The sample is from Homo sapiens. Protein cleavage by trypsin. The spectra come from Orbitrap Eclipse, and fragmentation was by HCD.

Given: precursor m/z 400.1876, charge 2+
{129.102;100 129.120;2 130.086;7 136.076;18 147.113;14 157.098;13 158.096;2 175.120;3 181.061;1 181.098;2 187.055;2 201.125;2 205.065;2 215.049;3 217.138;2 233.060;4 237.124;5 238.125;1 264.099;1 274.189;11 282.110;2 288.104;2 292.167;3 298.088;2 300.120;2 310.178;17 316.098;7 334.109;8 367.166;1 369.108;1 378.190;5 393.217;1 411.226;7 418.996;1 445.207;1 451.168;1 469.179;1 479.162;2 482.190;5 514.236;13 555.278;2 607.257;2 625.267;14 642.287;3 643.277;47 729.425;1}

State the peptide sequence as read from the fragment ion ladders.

The uncharged mass of the precursor at m/z 400.1876 (2+) is 798.361 Da.

y series, read from the C-terminus, beginning at water plus a proton (19.018):
y1 147.113: +128.095 = K
y2 310.178: +163.065 = Y
y3 411.226: +101.048 = T
y4 514.236: +103.010 = C
y5 643.277: +129.041 = E
Mass difference, last y ion to MH+: 156.09 = perhaps R, or G + V (order unknown)

Together the steps give (156.09 Da)ECTYK, with each open stretch written as its mass.

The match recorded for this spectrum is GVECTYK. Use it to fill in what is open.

- GV: calculated 156.090, observed 156.09
Total: 798.358 Da calculated, 798.361 Da from the precursor.

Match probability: 99%
Assigned peaks: y1 147.113, y2 310.178, y3 411.226, y4 514.236, y5 643.277, b2 157.098, y1-NH3 130.086, y2-H2O 292.167, y3-H2O 393.217, y5-H2O 625.267, a2 129.102, CT-H2O internal 187.055, CT internal 205.065, EC-H2O internal 215.049, EC internal 233.060, ECT-H2O internal 316.098, ECT internal 334.109, immonium Y 136.076